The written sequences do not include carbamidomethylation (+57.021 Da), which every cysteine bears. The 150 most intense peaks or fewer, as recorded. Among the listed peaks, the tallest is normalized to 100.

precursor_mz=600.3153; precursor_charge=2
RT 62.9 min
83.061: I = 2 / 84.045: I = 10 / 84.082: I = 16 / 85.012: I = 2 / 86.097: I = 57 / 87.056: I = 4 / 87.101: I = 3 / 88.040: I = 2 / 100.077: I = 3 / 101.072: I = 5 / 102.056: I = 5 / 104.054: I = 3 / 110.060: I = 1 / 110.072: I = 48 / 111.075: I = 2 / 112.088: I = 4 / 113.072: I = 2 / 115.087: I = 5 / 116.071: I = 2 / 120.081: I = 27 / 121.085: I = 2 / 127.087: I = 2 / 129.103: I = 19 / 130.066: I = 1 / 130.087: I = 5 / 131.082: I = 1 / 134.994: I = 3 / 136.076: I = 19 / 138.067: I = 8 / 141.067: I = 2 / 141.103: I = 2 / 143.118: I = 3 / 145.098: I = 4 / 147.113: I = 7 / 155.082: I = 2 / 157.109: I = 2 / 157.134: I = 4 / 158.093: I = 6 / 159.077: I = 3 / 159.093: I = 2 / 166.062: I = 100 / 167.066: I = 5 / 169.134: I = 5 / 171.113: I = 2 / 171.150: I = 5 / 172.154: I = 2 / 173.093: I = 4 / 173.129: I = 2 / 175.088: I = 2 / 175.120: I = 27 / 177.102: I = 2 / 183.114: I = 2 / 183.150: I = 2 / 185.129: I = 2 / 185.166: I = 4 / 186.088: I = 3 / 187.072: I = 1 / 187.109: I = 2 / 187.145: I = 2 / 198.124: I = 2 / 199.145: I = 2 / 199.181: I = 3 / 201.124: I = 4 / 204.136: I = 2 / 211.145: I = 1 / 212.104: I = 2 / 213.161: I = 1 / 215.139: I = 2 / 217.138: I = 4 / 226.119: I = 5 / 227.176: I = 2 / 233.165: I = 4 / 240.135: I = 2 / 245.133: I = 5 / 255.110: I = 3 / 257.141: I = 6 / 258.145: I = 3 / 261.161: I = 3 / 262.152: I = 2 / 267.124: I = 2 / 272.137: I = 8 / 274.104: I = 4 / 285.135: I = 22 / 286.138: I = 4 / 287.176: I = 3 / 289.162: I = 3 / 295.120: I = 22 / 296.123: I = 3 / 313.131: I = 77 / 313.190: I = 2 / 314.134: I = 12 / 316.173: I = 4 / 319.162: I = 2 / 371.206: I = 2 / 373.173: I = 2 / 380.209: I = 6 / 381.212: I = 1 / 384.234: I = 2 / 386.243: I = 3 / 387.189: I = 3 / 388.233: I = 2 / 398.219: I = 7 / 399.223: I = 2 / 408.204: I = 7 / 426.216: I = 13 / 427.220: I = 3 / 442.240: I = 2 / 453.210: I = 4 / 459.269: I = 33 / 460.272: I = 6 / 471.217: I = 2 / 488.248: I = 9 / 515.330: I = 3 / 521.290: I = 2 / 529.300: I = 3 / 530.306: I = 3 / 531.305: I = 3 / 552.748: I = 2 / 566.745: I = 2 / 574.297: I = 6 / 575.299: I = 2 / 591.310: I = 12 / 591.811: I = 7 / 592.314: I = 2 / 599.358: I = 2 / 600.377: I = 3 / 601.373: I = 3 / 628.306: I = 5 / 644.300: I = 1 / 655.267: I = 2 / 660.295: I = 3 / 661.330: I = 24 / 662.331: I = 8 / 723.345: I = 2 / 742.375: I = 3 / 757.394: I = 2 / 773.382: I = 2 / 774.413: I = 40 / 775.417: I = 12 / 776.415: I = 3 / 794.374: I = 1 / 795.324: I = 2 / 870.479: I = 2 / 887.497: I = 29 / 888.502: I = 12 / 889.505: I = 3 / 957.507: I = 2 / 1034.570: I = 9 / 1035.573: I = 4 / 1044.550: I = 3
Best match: (+27.99)-HFILSDAVNR [fairly high]
Molecular formula: C53H82N16O16
Mass error: +5.5 ppm
Backbone bonds with an ion: 9 of 9
From protein: Putative small heat shock protein (hsp, Q1PVQ3)
Precursor neutral mass: 1198.616 Da
Ion assignments: 166.062 b1, 313.131 b2, 86.097 imm(L/I), 110.072 imm(H), 774.413 y7, 459.269 y4, 887.497 y8, 175.120 y1, 120.081 imm(F), 661.330 y6, 285.135 a2, 295.120 b2-H2O, 426.216 b3, 314.134 b2 13C, 775.417 y7 13C, 591.310 p-H2O^2, 888.502 y8 13C, 1034.570 y9, 138.067 a1, 272.137 y2-NH3, 662.331 y6 13C, 398.219 a3, 408.204 b3-H2O, 591.811 p-H2O^2 13C, 574.297 y5, 158.093 y1-NH3, 460.272 y4 13C, 167.066 b1 13C, 201.124 internal LS, 286.138 a2 13C, 112.088 imm(R-NH3), 1035.573 y9 13C, 274.104 internal SDA, 233.165 internal FI-CO, 87.056 imm(N), 296.123 b2-H2O 13C, 143.118 internal AV-CO, 387.189 internal LSDA, 199.181 internal IL-CO, 289.162 y2, 159.077 internal DA-CO, 889.505 y8 13C2, 427.220 b3 13C, 87.101 imm(L/I) 13C, 261.161 internal FI, 776.415 y7 13C2, 88.040 imm(D), 723.345 b6-H2O, 227.176 internal IL, 171.113 internal AV, 373.173 internal SDAV, 592.314 p-H2O^2 13C2, 111.075 imm(H) 13C, 757.394 y7-NH3, 388.233 y3, 371.206 y3-NH3, 399.223 a3 13C, 173.129 internal LS-CO, 521.290 b4-H2O, 575.299 y5 13C, 870.479 y8-NH3, 157.109 y1-H2O, 121.085 imm(F) 13C, 442.240 y4-NH3, 183.114 internal LS-H2O, 644.300 y6-NH3, 187.072 internal DA

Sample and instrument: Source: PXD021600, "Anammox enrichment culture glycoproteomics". Species listed for the study: Candidatus Kuenenia stuttgartensis and Candidatus Brocadia sapporoensis. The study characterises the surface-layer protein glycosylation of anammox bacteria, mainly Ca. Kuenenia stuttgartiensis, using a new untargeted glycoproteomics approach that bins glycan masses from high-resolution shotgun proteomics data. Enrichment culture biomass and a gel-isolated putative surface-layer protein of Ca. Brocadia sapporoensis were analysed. The sample: material: enrichment culture biomass. The digest was prepared with trypsin. Precursors were fragmented using HCD; instrument: Q Exactive.